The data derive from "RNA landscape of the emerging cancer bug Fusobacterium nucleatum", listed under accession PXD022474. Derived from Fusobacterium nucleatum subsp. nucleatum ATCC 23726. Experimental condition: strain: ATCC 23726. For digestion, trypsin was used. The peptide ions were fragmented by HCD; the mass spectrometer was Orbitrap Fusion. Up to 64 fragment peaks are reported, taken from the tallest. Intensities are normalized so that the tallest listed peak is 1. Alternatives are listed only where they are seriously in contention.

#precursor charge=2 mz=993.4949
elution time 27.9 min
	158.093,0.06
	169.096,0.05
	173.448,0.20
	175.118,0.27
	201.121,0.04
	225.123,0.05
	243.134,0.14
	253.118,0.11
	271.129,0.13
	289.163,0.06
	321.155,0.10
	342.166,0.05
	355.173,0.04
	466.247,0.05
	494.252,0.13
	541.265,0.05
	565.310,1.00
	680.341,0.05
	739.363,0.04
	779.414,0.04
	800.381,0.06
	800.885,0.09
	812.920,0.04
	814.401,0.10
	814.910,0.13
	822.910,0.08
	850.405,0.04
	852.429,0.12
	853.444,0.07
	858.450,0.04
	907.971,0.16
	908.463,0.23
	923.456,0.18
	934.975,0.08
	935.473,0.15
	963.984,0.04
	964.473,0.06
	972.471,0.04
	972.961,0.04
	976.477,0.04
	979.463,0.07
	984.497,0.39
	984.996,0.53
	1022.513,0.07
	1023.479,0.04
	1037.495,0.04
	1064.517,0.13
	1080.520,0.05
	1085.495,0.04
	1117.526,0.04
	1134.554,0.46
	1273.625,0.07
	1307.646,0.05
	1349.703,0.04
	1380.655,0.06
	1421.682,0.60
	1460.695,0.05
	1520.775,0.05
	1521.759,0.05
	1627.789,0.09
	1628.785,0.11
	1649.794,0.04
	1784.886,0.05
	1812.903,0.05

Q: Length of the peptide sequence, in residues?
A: 17 residues long.

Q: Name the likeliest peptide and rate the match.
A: {"[Acetyl]-EVAPAWRPNGSVDVQYR": "90%"}

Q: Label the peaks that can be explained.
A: 158.093 (y(1)-NH3), 169.096 (AP internal), 175.118 (y(1)), 243.134 (a(2)), 253.118 (b(2)-H2O), 271.129 (b(2)), 321.155 (y(2)-NH3), 342.166 (b(3)), 466.247 (y(3)), 565.310 (y(4)), 680.341 (y(5)), 779.414 (y(6)), 814.401 (y(14)-NH3²⁺), 814.910 (y(14)-NH3²⁺ 13C), 822.910 (y(14)²⁺), 852.429 (b(7)), 858.450 (y(15)²⁺), 907.971 (y(16)²⁺), 923.456 (y(8)), 984.497 (precursor-H2O²⁺), 984.996 (precursor-NH3²⁺), 1037.495 (y(9)), 1117.526 (y(10)-NH3), 1134.554 (y(10)), 1273.625 (y(11)-NH3), 1421.682 (b(13)), 1520.775 (b(14)), 1627.789 (y(14)-NH3), 1628.785 (y(14)-NH3 13C)